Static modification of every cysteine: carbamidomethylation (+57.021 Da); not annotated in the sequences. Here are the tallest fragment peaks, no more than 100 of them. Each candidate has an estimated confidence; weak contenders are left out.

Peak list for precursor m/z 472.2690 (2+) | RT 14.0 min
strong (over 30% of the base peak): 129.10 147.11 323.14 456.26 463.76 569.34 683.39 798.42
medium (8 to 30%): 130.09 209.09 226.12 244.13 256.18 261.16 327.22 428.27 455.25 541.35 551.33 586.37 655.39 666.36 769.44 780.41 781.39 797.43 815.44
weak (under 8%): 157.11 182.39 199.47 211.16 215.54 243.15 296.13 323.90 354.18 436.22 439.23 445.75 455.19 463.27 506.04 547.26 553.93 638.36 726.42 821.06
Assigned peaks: y1 +K at 147.11; y2 +N at 261.16; b2 +RV at 256.18; b3 +A at 327.22; b4 +E at 456.26; b5 +L at 569.34; b6 +N at 683.39; b7 +N at 797.43; y1-H2O at 129.10; y1-NH3 at 130.09; y2-H2O at 243.15; y2-NH3 at 244.13; b4-NH3 at 439.23; b5-H2O at 551.33; b6-NH3 at 666.36; b7-NH3 at 780.41; a5 at 541.35; a6 at 655.39; a7 at 769.44; prec-H2O^2 at 463.27; prec-NH3^2 at 463.76
Proposed peptide: RVAELNNK [confident]
PTMs: none
Molecular formula: C39H70N14O13
Calculated mass: 942.5247 Da
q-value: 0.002
Protein match: Liprin-alpha-1 isoform X1 (LOC113500255, A0A7E5W8E7)
Position in protein: 265-272
Protein's organism: Trichoplusia ni
Order not shown by the fragments: R1-V2

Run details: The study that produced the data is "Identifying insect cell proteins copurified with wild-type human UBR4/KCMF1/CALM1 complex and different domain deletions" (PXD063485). This one is from Trichoplusia ni. Complexes overexpressed in High Five cells, purified by HisTrap and size-exclusion chromatography; in-solution urea denaturation, DTT/IAA, digestion with trypsin, LysC or AspN (semi-specific N-terminal search); Orbitrap Exploris 480. Sample details: strain: High Five cells; material: purified recombinant human UBR4/KCMF1/CALM1 complex with copurified insect proteins; extract: HisTrap affinity and size-exclusion purification. enzyme=trypsin. For these measurements the instrument was Orbitrap Exploris 480 and fragmentation was done by HCD.